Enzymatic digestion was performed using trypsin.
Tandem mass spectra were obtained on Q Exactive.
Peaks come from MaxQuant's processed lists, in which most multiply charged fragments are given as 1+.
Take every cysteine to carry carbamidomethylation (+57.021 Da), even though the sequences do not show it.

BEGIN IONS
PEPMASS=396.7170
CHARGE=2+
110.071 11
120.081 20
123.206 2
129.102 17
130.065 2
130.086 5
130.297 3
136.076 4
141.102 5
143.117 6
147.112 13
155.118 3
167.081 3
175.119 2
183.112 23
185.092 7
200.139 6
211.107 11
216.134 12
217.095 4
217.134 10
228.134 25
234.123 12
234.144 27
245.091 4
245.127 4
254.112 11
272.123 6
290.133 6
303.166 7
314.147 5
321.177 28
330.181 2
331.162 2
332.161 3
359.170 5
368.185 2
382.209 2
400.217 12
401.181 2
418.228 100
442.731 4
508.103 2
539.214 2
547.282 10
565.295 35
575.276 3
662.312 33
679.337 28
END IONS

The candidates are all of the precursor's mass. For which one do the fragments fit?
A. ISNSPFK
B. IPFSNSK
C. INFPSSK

C

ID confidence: 0.99
Fragment matches:
120.081 immonium F
129.102 y1-H2O
130.086 y1-NH3
147.112 y1
167.081 internal PS-H2O
185.092 internal PS
200.139 a2
211.107 b2-NH3
216.134 y2-H2O
217.134 internal FP-CO
228.134 b2
234.144 y2
245.127 internal FP
254.112 internal PSS-H2O
272.123 internal PSS
303.166 y3-H2O
314.147 internal FPS-H2O
321.177 y3
332.161 internal FPS
359.170 internal NFP
400.217 y4-H2O
418.228 y4
547.282 y5-H2O
565.295 y5
662.312 y6-NH3
679.337 y6